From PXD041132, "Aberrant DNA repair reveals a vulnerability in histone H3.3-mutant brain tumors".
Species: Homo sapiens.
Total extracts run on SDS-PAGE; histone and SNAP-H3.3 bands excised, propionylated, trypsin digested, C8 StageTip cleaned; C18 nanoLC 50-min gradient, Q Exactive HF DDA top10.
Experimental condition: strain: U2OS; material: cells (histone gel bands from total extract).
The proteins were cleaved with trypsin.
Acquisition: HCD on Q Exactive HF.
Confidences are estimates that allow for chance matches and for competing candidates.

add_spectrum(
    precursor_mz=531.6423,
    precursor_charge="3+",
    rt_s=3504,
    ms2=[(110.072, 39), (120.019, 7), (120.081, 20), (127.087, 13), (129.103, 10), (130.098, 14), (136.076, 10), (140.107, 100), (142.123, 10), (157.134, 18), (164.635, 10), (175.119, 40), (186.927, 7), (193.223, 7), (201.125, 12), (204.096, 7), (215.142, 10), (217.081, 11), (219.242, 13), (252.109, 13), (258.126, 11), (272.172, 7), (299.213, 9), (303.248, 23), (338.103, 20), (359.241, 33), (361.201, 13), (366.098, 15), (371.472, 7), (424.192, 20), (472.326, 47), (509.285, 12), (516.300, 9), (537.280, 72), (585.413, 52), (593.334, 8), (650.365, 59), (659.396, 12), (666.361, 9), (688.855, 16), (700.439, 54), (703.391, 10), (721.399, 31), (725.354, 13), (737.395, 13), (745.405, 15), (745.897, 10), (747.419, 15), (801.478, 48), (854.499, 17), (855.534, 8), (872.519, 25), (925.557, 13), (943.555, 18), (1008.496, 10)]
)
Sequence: HNTALLAATDLLK(+56.03)R
Est. probability: 90%
Modified residues: propionylation on K13 | Monoisotopic mass: 1591.9046 Da | Protein: Ubiquinone biosynthesis monooxygenase COQ6, mitochondrial (COQ6, Q9Y2Z9) | Residues: 419-432 | Precursor neutral mass: 1591.905 Da | Residues whose order the peaks leave open: H1-N2, T3-A4
Fragment ions: 175.119 y1; 359.241 y2; 472.326 y3; 585.413 y4; 700.439 y5; 801.478 y6; 872.519 y7; 943.555 y8; 252.109 b2; 424.192 b4; 537.280 b5; 650.365 b6; 721.399 b7; 361.201 b7++; 1008.496 b10; 854.499 y7-H2O; 925.557 y8-H2O; 703.391 b7-H2O; 509.285 a5; 217.081 int(TD); 110.072 imm H